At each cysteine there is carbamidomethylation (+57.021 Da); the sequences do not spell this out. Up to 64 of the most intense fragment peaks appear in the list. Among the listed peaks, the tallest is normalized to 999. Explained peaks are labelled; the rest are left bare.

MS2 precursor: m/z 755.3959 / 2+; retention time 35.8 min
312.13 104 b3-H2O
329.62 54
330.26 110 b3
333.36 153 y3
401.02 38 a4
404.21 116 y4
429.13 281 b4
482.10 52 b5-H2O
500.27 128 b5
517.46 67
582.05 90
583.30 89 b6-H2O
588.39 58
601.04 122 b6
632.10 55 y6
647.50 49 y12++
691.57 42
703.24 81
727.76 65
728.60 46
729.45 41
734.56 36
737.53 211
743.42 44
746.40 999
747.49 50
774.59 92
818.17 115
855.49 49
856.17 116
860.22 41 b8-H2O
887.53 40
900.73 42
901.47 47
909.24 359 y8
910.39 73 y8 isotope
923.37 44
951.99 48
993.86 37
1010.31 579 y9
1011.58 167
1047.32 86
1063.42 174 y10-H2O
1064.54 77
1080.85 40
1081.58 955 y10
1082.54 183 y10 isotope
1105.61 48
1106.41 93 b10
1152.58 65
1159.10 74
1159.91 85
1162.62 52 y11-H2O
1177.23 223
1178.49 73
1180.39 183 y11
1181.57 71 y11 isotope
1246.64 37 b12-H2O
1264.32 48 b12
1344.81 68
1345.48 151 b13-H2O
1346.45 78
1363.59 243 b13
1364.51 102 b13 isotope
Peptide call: DTLVATYNDIASVK
Est. probability: 0.99
Mods: none
Calculated monoisotopic mass: 1508.7722 Da
Precursor error: +3.3 ppm
Explained intensity: 56%
Bond coverage: 10 of 13
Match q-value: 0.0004
Protein: Glutamate-1-semialdehyde 2,1-aminomutase (hemL, A0A1F2PN64)
Protein positions: 177-190
Protein's organism: Acetobacterium wieringae

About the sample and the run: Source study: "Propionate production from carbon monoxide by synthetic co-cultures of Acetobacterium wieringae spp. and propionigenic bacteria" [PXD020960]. The study covers Acetobacterium wieringae and Anaerotignum neopropionicum DSM 3847. Sample conditions: strain: Acetobacterium wieringae strain JM + Anaerotignum neopropionicum DSM 3847; material: cell pellet; treatment: carbon monoxide with 20 mM acetate; medium: basal medium with 1 mM formate, 0.1 g/L yeast extract, 20 mM acetate, CO/N2/CO2 (50:30:20) headspace; time: day 15; extract: SDS lysate, in-gel trypsin digest; fraction: gel slice 2. Digested with trypsin. MS2 spectra: CID, acquired on LTQ Orbitrap. Fragment tolerance: 0.5 m/z.